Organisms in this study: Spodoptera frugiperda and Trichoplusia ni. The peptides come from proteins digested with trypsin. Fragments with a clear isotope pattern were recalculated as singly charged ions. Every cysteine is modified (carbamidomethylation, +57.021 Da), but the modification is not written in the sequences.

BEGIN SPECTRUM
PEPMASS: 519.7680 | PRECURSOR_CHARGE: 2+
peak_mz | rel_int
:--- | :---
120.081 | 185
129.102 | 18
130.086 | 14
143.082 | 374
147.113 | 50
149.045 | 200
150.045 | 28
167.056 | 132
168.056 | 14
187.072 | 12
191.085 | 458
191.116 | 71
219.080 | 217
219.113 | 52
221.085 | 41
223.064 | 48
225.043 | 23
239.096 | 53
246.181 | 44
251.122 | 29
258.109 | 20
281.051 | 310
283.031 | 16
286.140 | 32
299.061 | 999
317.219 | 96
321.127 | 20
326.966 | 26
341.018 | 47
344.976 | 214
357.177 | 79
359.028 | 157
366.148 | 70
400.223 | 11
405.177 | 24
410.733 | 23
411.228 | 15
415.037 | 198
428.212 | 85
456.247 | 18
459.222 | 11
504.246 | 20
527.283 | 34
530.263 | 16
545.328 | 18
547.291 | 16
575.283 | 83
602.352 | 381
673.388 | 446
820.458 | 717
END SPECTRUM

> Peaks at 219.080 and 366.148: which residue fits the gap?
The step is 147.068; phenylalanine (F) has residue mass 147.068 and matches it.

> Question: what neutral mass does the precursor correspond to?
Multiplying (m/z − 1.00728) by 2 gives a neutral mass of 1037.521 Da.

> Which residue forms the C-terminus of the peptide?
That is lysine (K).

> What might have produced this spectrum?
SMFAGEVAVK
Confidence: 0.99

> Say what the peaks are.
F immonium 120.081
y1-H2O 129.102
y1-NH3 130.086
y1 147.113
int(GE) 187.072
a2 191.085
b2 219.080
int(FA) 219.113
y2 246.181
int(AGE) 258.109
int(GEV) 286.140
y3 317.219
int(AGEV) 357.177
b3 366.148
int(FAGE) 405.177
y8++ 410.733
y5 545.328
y6 602.352
y7 673.388
y8 820.458

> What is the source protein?
SFRICE_008020 (LOC118269726, A0A2H1VTQ6, Spodoptera frugiperda), residues 532 to 541 (not unique: other genes encoding it, 1).

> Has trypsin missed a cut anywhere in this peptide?
The peptide contains none.

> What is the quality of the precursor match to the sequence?
From the calculated m/z, 519.7681, an error of -0.1 ppm follows.

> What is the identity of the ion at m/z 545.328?
m/z 545.328 is assigned as y5, that is, the last 5 residues (EVAVK), charge 1+.